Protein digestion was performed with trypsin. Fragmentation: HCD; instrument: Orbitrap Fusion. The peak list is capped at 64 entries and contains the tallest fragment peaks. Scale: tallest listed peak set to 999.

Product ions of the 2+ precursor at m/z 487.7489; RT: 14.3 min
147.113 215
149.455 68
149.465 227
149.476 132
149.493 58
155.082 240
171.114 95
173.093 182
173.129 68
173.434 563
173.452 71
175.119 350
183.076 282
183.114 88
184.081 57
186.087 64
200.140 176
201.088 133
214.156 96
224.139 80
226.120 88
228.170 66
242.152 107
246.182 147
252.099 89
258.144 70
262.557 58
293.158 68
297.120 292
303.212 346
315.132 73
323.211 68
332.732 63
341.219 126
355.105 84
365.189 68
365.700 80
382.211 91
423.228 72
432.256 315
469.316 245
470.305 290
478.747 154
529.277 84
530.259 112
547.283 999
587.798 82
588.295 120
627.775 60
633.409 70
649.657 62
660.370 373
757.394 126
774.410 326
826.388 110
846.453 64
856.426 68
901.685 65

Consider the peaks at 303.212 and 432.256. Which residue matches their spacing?
gap=129.044; residue=glutamate (E); residue mass=129.043

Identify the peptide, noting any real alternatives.
EANIDEKR
How sure: very high

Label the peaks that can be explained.
175.119 = y1, 303.212 = y2, 432.256 = y3, 547.283 = y4, 660.370 = y5, 774.410 = y6, 423.228 = y7++, 201.088 = b2, 315.132 = b3, 529.277 = y4-H2O, 530.259 = y4-NH3, 757.394 = y6-NH3, 183.076 = b2-H2O, 297.120 = b3-H2O, 173.093 = a2, 478.747 = precursor-H2O++, 186.087 = internal AN, 258.144 = internal EK, 184.081 = b2-H2O M+1

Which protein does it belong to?
Ribosomal RNA small subunit methyltransferase A (rsmA, Q181C1), residues 258 to 265.

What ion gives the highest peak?
The annotation at m/z 547.283 is y4, which stands for the last 4 residues (DEKR), charge 1+.